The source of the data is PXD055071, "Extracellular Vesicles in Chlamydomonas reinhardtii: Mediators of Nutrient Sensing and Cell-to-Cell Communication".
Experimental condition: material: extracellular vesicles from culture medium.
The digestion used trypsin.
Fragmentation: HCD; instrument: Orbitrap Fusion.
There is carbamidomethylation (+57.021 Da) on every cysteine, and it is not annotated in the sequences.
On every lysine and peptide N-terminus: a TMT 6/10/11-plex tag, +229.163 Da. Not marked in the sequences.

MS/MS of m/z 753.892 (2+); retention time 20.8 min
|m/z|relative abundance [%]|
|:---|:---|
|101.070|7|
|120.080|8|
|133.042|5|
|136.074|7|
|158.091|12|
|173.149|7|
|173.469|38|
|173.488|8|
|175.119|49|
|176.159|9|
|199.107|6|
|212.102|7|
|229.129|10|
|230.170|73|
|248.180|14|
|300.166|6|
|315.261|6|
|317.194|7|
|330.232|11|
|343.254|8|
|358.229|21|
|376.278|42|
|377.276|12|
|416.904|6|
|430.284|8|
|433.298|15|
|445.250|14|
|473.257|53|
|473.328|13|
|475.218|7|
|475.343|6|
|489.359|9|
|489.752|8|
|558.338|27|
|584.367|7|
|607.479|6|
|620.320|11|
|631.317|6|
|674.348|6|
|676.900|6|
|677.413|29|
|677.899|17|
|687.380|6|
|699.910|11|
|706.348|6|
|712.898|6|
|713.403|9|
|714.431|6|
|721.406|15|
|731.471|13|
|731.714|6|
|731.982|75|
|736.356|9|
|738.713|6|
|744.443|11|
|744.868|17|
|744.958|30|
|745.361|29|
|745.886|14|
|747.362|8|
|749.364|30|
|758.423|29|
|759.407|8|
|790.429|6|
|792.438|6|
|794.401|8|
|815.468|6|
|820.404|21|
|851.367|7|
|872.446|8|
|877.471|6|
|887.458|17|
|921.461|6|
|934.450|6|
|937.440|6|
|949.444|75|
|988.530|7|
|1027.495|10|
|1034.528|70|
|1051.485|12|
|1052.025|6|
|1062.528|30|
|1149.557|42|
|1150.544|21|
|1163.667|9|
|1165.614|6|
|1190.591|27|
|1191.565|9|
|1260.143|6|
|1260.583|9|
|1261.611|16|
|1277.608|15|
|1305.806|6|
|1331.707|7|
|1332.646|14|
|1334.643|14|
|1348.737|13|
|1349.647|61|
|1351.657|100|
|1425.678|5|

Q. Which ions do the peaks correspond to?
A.
y1: 175.119
y3: 317.194
y4: 445.250
y5: 558.338
y6: 687.380
y7: 758.423
y8: 887.458
y9: 1034.528
y10: 1149.557
b1: 358.229
b2: 473.257
b3: 620.320
b4: 749.364
b5: 820.404
b6: 949.444
b7: 1062.528
b8: 1190.591
b9: 1261.611
b10: 1332.646
y1-NH3: 158.091
y2-NH3: 229.129
y3-NH3: 300.166
a1: 330.232
imm Q: 101.070
imm F: 120.080
intact tag: 230.170

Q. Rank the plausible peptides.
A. QDFEAELQAAR (99%)

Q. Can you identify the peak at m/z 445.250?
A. What appears at m/z 445.250 is y4, namely the last 4 residues (QAAR), charge 1+.